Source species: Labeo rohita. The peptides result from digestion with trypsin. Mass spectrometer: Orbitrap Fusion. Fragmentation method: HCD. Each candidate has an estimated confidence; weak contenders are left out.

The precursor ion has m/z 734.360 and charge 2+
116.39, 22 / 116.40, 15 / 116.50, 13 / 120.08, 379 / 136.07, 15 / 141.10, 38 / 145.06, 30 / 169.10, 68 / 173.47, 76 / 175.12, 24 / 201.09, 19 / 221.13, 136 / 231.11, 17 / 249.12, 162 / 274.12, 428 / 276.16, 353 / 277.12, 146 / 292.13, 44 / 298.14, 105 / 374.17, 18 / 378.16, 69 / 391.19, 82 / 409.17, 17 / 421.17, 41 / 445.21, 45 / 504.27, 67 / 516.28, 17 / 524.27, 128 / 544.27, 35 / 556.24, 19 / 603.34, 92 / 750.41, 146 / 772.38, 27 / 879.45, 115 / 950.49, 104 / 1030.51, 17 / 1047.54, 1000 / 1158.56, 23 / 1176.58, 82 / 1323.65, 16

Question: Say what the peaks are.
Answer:
- 120.08: Imm-F
- 141.10: PA-CO internal
- 145.06: b1
- 169.10: PA internal
- 175.12: y1
- 201.09: AE internal
- 249.12: FE-CO internal
- 274.12: b2-H2O
- 276.16: y2
- 277.12: FE internal
- 292.13: b2
- 298.14: EPA internal
- 374.17: y3-NH3
- 391.19: y3
- 421.17: b3
- 445.21: FEPA internal
- 504.27: y4
- 524.27: y9 2+
- 544.27: PAEFV internal
- 603.34: y5
- 750.41: y6
- 879.45: y7
- 950.49: y8
- 1030.51: y9-NH3
- 1047.54: y9
- 1176.58: y10
- 1323.65: y11

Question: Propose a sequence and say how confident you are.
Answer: [Carbamyl]-TFEPAEFVIDTR (prob. 0.90)

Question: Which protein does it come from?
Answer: Filamin-A-like isoform X2 (ROHU_022969, A0A498MUQ8), residues 1903 to 1914; number of other genes with the same peptide: 1.

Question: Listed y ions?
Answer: y1, y2, y3, y4, y5, y6, y7, y8, y9, y10 and y11.

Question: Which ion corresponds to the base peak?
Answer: Assignment for m/z 1047.54: y9, i.e. the last 9 residues (PAEFVIDTR), charge 1+.